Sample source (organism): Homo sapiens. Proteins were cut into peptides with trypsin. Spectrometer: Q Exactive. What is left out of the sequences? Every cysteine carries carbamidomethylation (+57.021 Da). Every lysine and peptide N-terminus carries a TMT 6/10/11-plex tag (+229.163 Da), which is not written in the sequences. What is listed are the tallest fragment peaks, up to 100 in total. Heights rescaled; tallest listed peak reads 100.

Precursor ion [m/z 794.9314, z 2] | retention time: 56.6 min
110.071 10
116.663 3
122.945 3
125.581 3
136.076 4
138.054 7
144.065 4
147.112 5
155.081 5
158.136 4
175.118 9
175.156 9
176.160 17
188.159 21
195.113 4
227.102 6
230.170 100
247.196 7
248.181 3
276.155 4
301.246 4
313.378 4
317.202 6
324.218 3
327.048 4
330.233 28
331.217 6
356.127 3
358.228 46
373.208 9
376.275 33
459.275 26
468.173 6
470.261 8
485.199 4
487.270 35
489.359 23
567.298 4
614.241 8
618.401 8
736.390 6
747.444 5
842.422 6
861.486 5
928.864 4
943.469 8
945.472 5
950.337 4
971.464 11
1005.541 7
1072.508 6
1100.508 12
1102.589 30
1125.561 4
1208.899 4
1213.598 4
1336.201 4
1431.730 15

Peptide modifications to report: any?
No.

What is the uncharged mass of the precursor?
(m/z − 1.00728) × 2 = 1587.848 Da.

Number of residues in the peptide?
It contains 10 residues.

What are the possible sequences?
QEPGSNEEIK (high)

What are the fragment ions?
230.170 intact tag | 358.228 b1 | 487.270 b2 | 376.275 y1 | 1102.589 y8 | 330.233 a1 | 459.275 a2 | 489.359 y2 | 1100.508 b8 | 971.464 b7 | 943.469 a7 | 618.401 y3 | 614.241 internal PGSNEE | 1005.541 y7 | 842.422 b6 | 1072.508 a8 | 227.102 internal EP | 747.444 y4 | 155.081 internal PG | 861.486 y5 | 485.199 internal PGSNE | 1213.598 b9 | 567.298 b3-NH3

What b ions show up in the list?
b1, b2, b6, b7, b8 and b9.